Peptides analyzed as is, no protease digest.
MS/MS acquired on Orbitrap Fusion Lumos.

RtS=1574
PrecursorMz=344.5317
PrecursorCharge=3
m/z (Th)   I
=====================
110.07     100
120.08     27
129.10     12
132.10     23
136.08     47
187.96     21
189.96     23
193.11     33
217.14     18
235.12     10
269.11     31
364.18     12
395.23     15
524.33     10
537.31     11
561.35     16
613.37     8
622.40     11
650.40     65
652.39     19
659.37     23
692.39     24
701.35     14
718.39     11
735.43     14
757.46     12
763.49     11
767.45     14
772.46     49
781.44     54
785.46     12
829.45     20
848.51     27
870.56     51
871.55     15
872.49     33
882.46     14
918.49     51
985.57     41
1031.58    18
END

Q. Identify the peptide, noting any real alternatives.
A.
- HMIYRKAL (99%)

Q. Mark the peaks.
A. 110.07 imm H; 132.10 y1; 136.08 imm Y; 269.11 b2; 364.18 b3-H2O; 561.35 internal IYRK; 650.40 y5; 701.35 b5; 763.49 y6; 829.45 b6; 1031.58 parent

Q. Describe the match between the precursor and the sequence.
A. The theoretical value, m/z 344.5321, yields a relative error of -1.3 ppm.